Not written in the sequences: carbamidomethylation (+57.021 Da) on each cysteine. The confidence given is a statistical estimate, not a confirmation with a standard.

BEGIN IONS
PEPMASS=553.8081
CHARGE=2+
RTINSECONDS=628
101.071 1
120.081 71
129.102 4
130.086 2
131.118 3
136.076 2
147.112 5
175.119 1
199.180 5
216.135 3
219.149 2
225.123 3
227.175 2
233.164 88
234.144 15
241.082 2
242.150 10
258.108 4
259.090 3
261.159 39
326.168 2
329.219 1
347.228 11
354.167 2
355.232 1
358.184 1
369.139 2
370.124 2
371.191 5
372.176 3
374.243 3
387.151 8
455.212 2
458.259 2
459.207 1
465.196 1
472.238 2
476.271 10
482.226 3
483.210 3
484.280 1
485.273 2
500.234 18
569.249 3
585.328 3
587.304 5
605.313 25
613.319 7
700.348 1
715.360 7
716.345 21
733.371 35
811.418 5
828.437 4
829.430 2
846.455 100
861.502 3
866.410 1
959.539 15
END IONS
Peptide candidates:
1. FLLQEEISK: near certain, 99%
Modifications: none; Elemental formula: C51H83N11O16; Monoisotopic mass: 1105.6019 Da; Precursor mass error: -0.3 ppm; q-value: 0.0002; Precursor neutral mass: 1105.602 Da; Residues the ladder does not order: none
Fragment matches: 101.071 is immonium Q | 120.081 is immonium F | 129.102 is y1-18 | 130.086 is y1-17 | 147.112 is y1 | 199.180 is internal LL-28 | 216.135 is y2-18 | 227.175 is internal LL | 233.164 is a2 | 234.144 is y2 | 241.082 is internal EE-18 | 242.150 is internal LQ | 258.108 is internal QE | 259.090 is internal EE | 261.159 is b2 | 329.219 is y3-18 | 347.228 is y3 | 354.167 is internal EEI-18 | 355.232 is internal LLQ | 358.184 is y6-18^2 | 369.139 is internal QEE-18 | 371.191 is internal LQE | 372.176 is internal EEI | 374.243 is b3 | 387.151 is internal QEE | 458.259 is y4-18 | 459.207 is internal EEIS | 476.271 is y4 | 485.273 is b4-17 | 500.234 is internal LQEE | 587.304 is y5-18 | 605.313 is y5 | 715.360 is y6-18 | 716.345 is y6-17 | 733.371 is y6 | 828.437 is y7-18 | 829.430 is y7-17 | 846.455 is y7 | 959.539 is y8

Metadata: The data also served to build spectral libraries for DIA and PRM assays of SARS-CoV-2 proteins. Peptides were generated by digestion with trypsin. The spectra were recorded on Orbitrap Fusion Lumos.